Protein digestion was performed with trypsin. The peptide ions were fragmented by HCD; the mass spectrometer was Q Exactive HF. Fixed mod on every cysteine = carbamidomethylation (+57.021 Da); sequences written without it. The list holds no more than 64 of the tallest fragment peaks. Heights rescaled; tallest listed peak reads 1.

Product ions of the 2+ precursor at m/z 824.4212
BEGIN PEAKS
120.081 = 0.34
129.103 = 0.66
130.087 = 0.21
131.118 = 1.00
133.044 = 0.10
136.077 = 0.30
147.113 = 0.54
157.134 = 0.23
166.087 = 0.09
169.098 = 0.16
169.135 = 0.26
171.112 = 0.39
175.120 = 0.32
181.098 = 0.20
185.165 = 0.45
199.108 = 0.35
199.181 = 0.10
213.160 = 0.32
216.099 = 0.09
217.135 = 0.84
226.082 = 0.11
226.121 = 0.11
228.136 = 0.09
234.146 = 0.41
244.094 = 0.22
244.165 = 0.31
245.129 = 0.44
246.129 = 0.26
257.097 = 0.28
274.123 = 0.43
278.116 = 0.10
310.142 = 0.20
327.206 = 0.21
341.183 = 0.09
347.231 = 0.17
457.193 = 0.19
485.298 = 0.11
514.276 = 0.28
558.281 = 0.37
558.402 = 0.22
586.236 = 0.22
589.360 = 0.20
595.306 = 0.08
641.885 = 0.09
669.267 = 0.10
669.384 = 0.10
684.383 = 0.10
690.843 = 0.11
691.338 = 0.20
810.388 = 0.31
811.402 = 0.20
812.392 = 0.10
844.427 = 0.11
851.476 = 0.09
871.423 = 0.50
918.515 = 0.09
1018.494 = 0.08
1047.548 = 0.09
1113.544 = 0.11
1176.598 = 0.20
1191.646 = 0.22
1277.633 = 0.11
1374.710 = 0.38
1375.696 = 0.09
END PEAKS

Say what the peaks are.
147.113 is y1; 234.146 is y2; 347.231 is y3; 589.360 is y5; 918.515 is y8; 1047.548 is y9; 1176.598 is y10; 1277.633 is y11; 1374.710 is y12; 274.123 is b2; 129.103 is y1-H2O; 130.087 is y1-NH3; 246.129 is a2; 133.044 is imm. C(cam)

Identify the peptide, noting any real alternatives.
LCPTEEETVELLSK (secure, 99%)

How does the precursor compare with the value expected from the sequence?
Against the calculated m/z of 824.4109, the error is +12.5 ppm.